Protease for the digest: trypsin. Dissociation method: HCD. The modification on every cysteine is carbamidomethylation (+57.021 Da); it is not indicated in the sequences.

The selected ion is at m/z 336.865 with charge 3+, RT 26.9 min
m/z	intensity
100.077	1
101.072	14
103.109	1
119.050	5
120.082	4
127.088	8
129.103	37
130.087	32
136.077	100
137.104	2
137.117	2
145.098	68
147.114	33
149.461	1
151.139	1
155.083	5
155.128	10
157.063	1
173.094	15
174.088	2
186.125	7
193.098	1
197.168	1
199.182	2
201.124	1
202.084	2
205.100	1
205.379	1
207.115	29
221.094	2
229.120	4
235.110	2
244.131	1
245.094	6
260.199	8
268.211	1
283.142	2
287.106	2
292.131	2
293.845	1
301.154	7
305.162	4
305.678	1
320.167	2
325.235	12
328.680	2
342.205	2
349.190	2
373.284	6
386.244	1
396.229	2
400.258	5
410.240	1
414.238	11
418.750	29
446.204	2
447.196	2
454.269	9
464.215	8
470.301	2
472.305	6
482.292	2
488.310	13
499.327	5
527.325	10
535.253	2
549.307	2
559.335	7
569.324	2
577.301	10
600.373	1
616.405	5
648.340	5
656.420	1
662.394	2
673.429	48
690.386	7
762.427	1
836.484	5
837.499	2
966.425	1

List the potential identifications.
TAYGKDLIK
Confidence: firm, 99%
Alternative assignments: none

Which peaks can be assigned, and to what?
129.103,y1-H2O
130.087,y1-NH3
136.077,imm Y
145.098,a2
147.114,y1
155.083,b2-H2O
173.094,b2
186.125,internal GK
193.098,internal YG-CO
201.124,internal DL-CO
207.115,internal AY-CO
221.094,internal YG
229.120,internal DL
235.110,internal AY
244.131,internal KD
260.199,y2
292.131,internal AYG
301.154,internal GKD
342.205,internal DLI
349.190,internal YGK
373.284,y3
410.240,y7-NH3++
414.238,internal GKDL
418.750,y7++
454.269,y8++
464.215,internal YGKD
470.301,y4-H2O
488.310,y4
616.405,y5
673.429,y6

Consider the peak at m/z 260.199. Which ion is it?
The peak at m/z 260.199 is assigned to y2, which represents the last 2 residues (IK), charge 1+.

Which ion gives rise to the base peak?
m/z: 136.077 | Ion: imm Y | Description: the immonium ion of tyrosine